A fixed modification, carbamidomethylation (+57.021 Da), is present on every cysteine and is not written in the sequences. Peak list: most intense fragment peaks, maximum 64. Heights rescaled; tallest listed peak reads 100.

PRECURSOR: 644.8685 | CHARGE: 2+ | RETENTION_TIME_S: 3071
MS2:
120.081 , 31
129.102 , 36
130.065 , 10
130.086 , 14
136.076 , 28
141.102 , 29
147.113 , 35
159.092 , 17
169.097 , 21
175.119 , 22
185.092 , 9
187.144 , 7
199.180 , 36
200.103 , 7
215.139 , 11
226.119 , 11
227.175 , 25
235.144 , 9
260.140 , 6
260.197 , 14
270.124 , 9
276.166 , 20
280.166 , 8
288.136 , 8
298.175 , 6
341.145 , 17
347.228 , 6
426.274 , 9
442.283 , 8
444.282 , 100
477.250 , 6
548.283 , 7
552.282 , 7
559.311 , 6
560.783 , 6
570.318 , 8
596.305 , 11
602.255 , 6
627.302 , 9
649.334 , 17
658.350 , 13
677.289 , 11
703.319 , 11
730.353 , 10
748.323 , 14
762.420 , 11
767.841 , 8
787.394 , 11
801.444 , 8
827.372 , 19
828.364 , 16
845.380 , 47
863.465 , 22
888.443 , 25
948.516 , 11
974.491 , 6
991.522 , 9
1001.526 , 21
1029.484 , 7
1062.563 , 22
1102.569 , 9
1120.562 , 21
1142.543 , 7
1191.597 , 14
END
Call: ILAQTITAGMAAK
Reliability: confident, 99%
PTMs: none; Error: +0.3 ppm; Bond coverage: 8 of 12; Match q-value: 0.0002; Organism: Dicentrarchus labrax; Residues whose order the peaks leave open: G9-A12
Matched peaks: {"147.113": "y1", "477.250": "y5", "548.283": "y6", "649.334": "y7", "762.420": "y8", "863.465": "y9", "991.522": "y10", "1062.563": "y11", "227.175": "b2", "426.274": "b4", "129.102": "y1-H2O", "130.086": "y1-NH3", "974.491": "y10-NH3", "199.180": "a2"}

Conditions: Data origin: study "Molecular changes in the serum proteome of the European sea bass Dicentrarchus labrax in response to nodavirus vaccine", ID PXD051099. Taxon: Dicentrarchus labrax. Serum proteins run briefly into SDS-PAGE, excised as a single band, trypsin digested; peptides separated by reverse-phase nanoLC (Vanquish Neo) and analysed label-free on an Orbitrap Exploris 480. Experimental condition: material: blood serum. Proteins were cut into peptides with trypsin. The data come from Orbitrap Exploris 480.